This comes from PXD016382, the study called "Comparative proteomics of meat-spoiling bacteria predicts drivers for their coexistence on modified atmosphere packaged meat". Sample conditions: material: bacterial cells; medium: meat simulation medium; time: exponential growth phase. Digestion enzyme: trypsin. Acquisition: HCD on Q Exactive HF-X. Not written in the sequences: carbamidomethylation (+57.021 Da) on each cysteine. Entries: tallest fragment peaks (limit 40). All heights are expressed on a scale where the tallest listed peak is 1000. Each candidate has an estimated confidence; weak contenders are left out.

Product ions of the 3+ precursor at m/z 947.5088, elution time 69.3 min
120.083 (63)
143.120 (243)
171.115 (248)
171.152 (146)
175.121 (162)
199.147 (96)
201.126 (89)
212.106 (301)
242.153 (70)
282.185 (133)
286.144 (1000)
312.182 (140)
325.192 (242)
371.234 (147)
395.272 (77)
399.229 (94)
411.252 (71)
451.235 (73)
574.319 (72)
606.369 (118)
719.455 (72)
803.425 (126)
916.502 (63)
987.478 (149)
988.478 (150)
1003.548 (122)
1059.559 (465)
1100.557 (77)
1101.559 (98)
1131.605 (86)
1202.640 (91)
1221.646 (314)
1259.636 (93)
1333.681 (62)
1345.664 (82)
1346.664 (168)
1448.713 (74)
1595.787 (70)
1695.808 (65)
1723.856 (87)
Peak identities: 175.121 is y1 +R | 312.182 is y2 +H | 411.252 is y3 +V | 574.319 is y4 +Y | 803.425 is y6 +TQ | 1003.548 is y8 +SL | 1131.605 is y9 +Q | 1202.640 is y10 +A | 1333.681 is y11 +M | 1448.713 is y12 +D | 1595.787 is y13 +F | 1723.856 is y14 +Q | 1059.559 is y18++ | 1221.646 is y21++ +PNL | 171.115 is b2 +GI | 286.144 is b3 +D | 399.229 is b4 +L | 143.120 is a2 | 371.234 is a4 | 201.126 is internal SL | 212.106 is internal PN | 242.153 is internal IQ | 282.185 is internal LPA | 325.192 is internal LPN | 395.272 is internal LPAI | 606.369 is internal PNLPAI | 120.083 is imm. F
Rank 1: GIDLPNLPAIIQFDMAQSLTQYVHR
How sure: 99%
Mods: none | Elemental formula: C128H202N34O37S | Calculated monoisotopic mass: 2839.4691 Da | Precursor error: +12.5 ppm | Intensity explained: 78% | Bond coverage: 16 of 24 | Order not fixed by the main ion series: G1-I2, P5-L7, P8-I11, S18-L19, T20-Q21